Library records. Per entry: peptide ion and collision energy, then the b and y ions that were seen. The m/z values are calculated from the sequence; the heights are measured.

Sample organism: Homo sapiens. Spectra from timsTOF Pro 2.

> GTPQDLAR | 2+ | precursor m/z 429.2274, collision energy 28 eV
x: 246.156 RelativeIntensity: 0.120 assignment: y2
x: 359.240 RelativeIntensity: 0.710 assignment: y3
x: 474.267 RelativeIntensity: 0.340 assignment: y4
x: 602.326 RelativeIntensity: 1.000 assignment: y5
x: 612.299 RelativeIntensity: 0.305 assignment: b6
x: 699.378 RelativeIntensity: 0.965 assignment: y6
x: 800.426 RelativeIntensity: 0.110 assignment: y7

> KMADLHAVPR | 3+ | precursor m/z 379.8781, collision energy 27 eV
x: 272.172 RelativeIntensity: 0.345 assignment: y2
x: 290.172 RelativeIntensity: 0.702 assignment: y5^2+
x: 346.714 RelativeIntensity: 0.404 assignment: y6^2+
x: 371.240 RelativeIntensity: 0.906 assignment: y3
x: 404.227 RelativeIntensity: 0.979 assignment: y7^2+
x: 439.746 RelativeIntensity: 0.396 assignment: y8^2+
x: 442.277 RelativeIntensity: 0.932 assignment: y4
x: 446.207 RelativeIntensity: 0.200 assignment: b4
x: 505.266 RelativeIntensity: 0.485 assignment: y9^2+
x: 559.291 RelativeIntensity: 0.370 assignment: b5
x: 579.336 RelativeIntensity: 1.000 assignment: y5
x: 692.420 RelativeIntensity: 0.323 assignment: y6
x: 807.447 RelativeIntensity: 0.477 assignment: y7
x: 878.484 RelativeIntensity: 0.277 assignment: y8

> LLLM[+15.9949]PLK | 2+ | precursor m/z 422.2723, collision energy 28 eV
x: 260.197 RelativeIntensity: 0.248 assignment: y2
x: 357.250 RelativeIntensity: 1.000 assignment: y3
x: 504.285 RelativeIntensity: 0.628 assignment: y4
x: 617.369 RelativeIntensity: 0.460 assignment: y5
x: 730.453 RelativeIntensity: 0.593 assignment: y6

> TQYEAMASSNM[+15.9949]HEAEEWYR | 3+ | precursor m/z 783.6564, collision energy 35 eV
x: 230.114 RelativeIntensity: 0.398 assignment: b2
x: 338.182 RelativeIntensity: 0.175 assignment: y2
x: 393.177 RelativeIntensity: 0.232 assignment: b3
x: 522.219 RelativeIntensity: 0.382 assignment: b4
x: 524.262 RelativeIntensity: 0.047 assignment: y3
x: 560.246 RelativeIntensity: 0.249 assignment: y8^2+
x: 593.257 RelativeIntensity: 0.206 assignment: b5
x: 633.764 RelativeIntensity: 0.206 assignment: y9^2+
x: 653.304 RelativeIntensity: 0.289 assignment: y4
x: 690.786 RelativeIntensity: 0.178 assignment: y10^2+
x: 724.297 RelativeIntensity: 0.154 assignment: b6
x: 734.302 RelativeIntensity: 0.161 assignment: y11^2+
x: 748.793 RelativeIntensity: 0.133 assignment: b13^2+
x: 777.818 RelativeIntensity: 0.242 assignment: y12^2+
x: 782.347 RelativeIntensity: 0.135 assignment: y5
x: 784.311 RelativeIntensity: 0.220 assignment: b14^2+
x: 795.334 RelativeIntensity: 0.168 assignment: b7
x: 813.336 RelativeIntensity: 0.268 assignment: y13^2+
x: 853.384 RelativeIntensity: 0.166 assignment: y6
x: 878.856 RelativeIntensity: 0.334 assignment: y14^2+
x: 882.366 RelativeIntensity: 0.216 assignment: b8
x: 914.375 RelativeIntensity: 0.524 assignment: y15^2+
x: 978.896 RelativeIntensity: 0.256 assignment: y16^2+
x: 982.427 RelativeIntensity: 0.396 assignment: y7
x: 1060.428 RelativeIntensity: 1.000 assignment: y17^2+
x: 1083.441 RelativeIntensity: 0.118 assignment: b10
x: 1119.485 RelativeIntensity: 0.114 assignment: y8
x: 1124.457 RelativeIntensity: 0.159 assignment: y18^2+
x: 1380.564 RelativeIntensity: 0.114 assignment: y10

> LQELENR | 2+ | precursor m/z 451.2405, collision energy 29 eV
x: 242.150 RelativeIntensity: 0.701 assignment: b2
x: 371.193 RelativeIntensity: 0.607 assignment: b3
x: 418.204 RelativeIntensity: 0.495 assignment: y3
x: 531.289 RelativeIntensity: 0.636 assignment: y4
x: 660.331 RelativeIntensity: 1.000 assignment: y5
x: 727.362 RelativeIntensity: 0.495 assignment: b6
x: 788.390 RelativeIntensity: 0.682 assignment: y6

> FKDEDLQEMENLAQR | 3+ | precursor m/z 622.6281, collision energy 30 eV
x: 374.215 RelativeIntensity: 0.667 assignment: y3
x: 438.709 RelativeIntensity: 0.574 assignment: b7^2+
x: 487.299 RelativeIntensity: 0.373 assignment: y4
x: 503.230 RelativeIntensity: 0.319 assignment: b8^2+
x: 520.240 RelativeIntensity: 0.294 assignment: b4
x: 559.767 RelativeIntensity: 0.348 assignment: y9^2+
x: 568.750 RelativeIntensity: 0.451 assignment: b9^2+
x: 601.342 RelativeIntensity: 0.333 assignment: y5
x: 616.309 RelativeIntensity: 0.642 assignment: y10^2+
x: 635.267 RelativeIntensity: 1.000 assignment: b5
x: 690.293 RelativeIntensity: 0.255 assignment: b11^2+
x: 730.384 RelativeIntensity: 0.495 assignment: y6
x: 738.343 RelativeIntensity: 0.265 assignment: y12^2+
x: 748.351 RelativeIntensity: 0.319 assignment: b6
x: 846.383 RelativeIntensity: 0.353 assignment: b14^2+
x: 861.425 RelativeIntensity: 0.216 assignment: y7
x: 876.410 RelativeIntensity: 0.098 assignment: b7
x: 990.467 RelativeIntensity: 0.490 assignment: y8
x: 1005.452 RelativeIntensity: 0.225 assignment: b8
x: 1118.526 RelativeIntensity: 0.216 assignment: y9
x: 1136.493 RelativeIntensity: 0.196 assignment: b9
x: 1265.535 RelativeIntensity: 0.196 assignment: b10

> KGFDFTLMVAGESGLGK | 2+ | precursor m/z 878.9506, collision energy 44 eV
x: 448.219 RelativeIntensity: 0.833 assignment: b4
x: 461.272 RelativeIntensity: 1.000 assignment: y5
x: 595.287 RelativeIntensity: 0.731 assignment: b5
x: 647.336 RelativeIntensity: 0.128 assignment: y7
x: 718.373 RelativeIntensity: 0.820 assignment: y8
x: 809.419 RelativeIntensity: 0.795 assignment: b7
x: 817.441 RelativeIntensity: 0.885 assignment: y9
x: 948.482 RelativeIntensity: 0.769 assignment: y10
x: 1039.528 RelativeIntensity: 0.910 assignment: b9
x: 1061.566 RelativeIntensity: 0.731 assignment: y11
x: 1110.565 RelativeIntensity: 0.769 assignment: b10
x: 1162.614 RelativeIntensity: 0.885 assignment: y12
x: 1167.587 RelativeIntensity: 0.628 assignment: b11
x: 1309.682 RelativeIntensity: 0.513 assignment: y13
x: 1610.788 RelativeIntensity: 0.321 assignment: b16